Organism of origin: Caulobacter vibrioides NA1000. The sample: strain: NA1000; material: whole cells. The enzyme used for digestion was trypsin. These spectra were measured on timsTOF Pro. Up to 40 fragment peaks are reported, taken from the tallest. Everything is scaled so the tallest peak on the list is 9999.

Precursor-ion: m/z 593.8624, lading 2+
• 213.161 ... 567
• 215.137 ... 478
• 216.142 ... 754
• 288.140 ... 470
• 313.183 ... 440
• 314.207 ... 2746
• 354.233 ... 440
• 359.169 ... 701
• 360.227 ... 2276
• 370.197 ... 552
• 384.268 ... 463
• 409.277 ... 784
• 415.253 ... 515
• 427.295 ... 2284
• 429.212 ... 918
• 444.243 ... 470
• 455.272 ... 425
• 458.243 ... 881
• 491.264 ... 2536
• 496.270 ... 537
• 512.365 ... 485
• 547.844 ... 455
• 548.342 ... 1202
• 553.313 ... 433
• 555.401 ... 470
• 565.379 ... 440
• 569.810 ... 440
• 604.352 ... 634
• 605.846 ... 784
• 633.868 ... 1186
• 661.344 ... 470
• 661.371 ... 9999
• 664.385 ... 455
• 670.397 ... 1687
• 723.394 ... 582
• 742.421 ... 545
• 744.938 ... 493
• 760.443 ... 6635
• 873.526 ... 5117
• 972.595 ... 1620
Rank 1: TIVLVGLMGVGK - confident, 99%
Calculated mass: 1185.7155 Da
Error: -4.4 ppm
Share of listed intensity explained: 69%
Cleavages seen: 7 of 11
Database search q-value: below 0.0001
Source protein: Shikimate kinase (aroK, B8H331)
Position in protein: 33-44
Taxon: Caulobacter vibrioides
Peak annotations:
• 213.161 ... 567 (internal IV)
• 215.137 ... 478 (b2)
• 216.142 ... 754 (none)
• 288.140 ... 470 (internal MGV)
• 313.183 ... 440 (none)
• 314.207 ... 2746 (b3)
• 354.233 ... 440 (none)
• 359.169 ... 701 (none)
• 360.227 ... 2276 (y4)
• 370.197 ... 552 (none)
• 384.268 ... 463 (none)
• 409.277 ... 784 (b4-H2O)
• 415.253 ... 515 (none)
• 427.295 ... 2284 (b4)
• 429.212 ... 918 (none)
• 444.243 ... 470 (none)
• 455.272 ... 425 (none)
• 458.243 ... 881 (none)
• 491.264 ... 2536 (y5)
• 496.270 ... 537 (none)
• 512.365 ... 485 (none)
• 547.844 ... 455 (none)
• 548.342 ... 1202 (none)
• 553.313 ... 433 (none)
• 555.401 ... 470 (none)
• 565.379 ... 440 (b6-H2O)
• 569.810 ... 440 (none)
• 604.352 ... 634 (y6)
• 605.846 ... 784 (none)
• 633.868 ... 1186 (none)
• 661.344 ... 470 (none)
• 661.371 ... 9999 (y7)
• 664.385 ... 455 (none)
• 670.397 ... 1687 (none)
• 723.394 ... 582 (none)
• 742.421 ... 545 (none)
• 744.938 ... 493 (none)
• 760.443 ... 6635 (y8)
• 873.526 ... 5117 (y9)
• 972.595 ... 1620 (y10)